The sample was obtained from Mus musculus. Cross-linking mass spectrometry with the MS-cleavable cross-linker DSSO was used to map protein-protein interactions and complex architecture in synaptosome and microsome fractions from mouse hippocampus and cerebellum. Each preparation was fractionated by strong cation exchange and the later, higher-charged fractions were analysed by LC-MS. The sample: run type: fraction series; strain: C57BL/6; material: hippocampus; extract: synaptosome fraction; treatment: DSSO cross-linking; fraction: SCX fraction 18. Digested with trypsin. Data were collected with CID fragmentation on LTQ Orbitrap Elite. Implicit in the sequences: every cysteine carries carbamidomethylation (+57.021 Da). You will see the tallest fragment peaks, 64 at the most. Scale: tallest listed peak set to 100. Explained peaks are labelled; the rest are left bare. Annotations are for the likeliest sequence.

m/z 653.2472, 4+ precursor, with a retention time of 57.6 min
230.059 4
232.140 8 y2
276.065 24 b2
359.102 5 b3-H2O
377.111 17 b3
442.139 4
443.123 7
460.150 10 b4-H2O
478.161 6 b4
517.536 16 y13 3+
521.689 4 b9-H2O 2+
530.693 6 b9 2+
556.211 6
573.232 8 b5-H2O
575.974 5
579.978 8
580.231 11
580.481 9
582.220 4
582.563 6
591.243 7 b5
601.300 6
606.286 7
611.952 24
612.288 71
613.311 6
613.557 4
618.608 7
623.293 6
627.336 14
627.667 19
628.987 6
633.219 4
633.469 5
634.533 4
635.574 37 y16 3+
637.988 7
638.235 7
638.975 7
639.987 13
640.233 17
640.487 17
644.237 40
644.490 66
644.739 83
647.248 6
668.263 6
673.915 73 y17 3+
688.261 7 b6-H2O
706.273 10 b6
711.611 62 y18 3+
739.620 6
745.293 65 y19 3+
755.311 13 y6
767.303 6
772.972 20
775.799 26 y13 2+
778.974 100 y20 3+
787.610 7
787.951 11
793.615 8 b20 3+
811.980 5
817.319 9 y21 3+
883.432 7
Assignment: CDTTLDCGHPCPGSCHSCFEGR (0.99)
Monoisotopic mass: 2608.9610 Da
Matched intensity: 47%
Cleavages seen: 9 of 21
Protein: NFX1-type zinc finger-containing protein 1 (Znfx1, Q8R151)
Taxon: Mus musculus
Precursor neutral mass: 2608.960 Da
Residues whose order the peaks leave open: C7-H9, P10-H16, S17-E20, G21-R22